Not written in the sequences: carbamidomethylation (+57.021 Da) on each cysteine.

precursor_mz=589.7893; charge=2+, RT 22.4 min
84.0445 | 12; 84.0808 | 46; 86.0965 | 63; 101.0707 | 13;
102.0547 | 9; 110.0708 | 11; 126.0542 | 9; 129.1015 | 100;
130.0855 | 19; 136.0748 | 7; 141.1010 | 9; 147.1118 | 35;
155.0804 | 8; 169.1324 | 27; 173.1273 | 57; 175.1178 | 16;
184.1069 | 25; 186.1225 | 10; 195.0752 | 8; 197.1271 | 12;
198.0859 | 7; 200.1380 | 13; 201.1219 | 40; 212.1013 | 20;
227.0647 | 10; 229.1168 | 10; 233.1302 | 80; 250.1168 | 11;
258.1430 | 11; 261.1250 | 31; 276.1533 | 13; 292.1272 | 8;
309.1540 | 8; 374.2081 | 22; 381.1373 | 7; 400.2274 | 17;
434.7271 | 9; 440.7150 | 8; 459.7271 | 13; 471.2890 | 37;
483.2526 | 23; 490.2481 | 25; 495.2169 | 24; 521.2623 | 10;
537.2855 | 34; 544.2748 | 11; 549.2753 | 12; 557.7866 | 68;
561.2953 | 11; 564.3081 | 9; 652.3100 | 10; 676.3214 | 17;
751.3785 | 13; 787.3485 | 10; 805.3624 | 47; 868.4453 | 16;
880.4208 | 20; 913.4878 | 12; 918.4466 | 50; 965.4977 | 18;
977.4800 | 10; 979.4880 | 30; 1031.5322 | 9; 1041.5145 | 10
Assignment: M(ox)LIEDREEK - 99%
Chemical formula: C48H83N13O19S; Bond coverage: 7 of 8; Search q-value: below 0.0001; Protein: Inter-alpha-trypsin inhibitor heavy chain H3 (ITIH3, A0A671VC43); Location: 386-394; Organism: Sparus aurata; Stretches of unproven order: R6-E7
Marked peaks:
- y1-H2O, 129.10
- a2, 233.13
- precursor-CH4SO^2+, 557.79
- Imm-L/I, 86.10
- y7, 918.45
- y6, 805.36
- Imm-K-NH3, 84.08
- y1, 147.11
- b2, 261.13
- b3, 374.21
- y1-NH3, 130.09
- y5, 676.32
- y2, 276.15
- y7^2+, 459.73
- Imm-E-H2O, 84.04
- b2-CH4SO, 197.13
- y4, 561.30
- y2-H2O, 258.14
- y6-H2O, 787.35
- Imm-E, 102.05
- y8, 1031.53
Likely co-fragmented peptide: TVVEVDHPQR, charge 2, m/z 590.31; its peaks: y1 175.12, b2 201.12, y3 400.23, y4 537.29, y5 652.31, y6 751.38, y7 880.42, y8 979.49

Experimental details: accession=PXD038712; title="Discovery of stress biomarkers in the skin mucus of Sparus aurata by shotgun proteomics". The sample is from Sparus aurata. Recorded for this sample: material: skin mucus; treatment: hypoxia. Proteins were subjected to digestion with trypsin. Acquisition instrument: Q Exactive.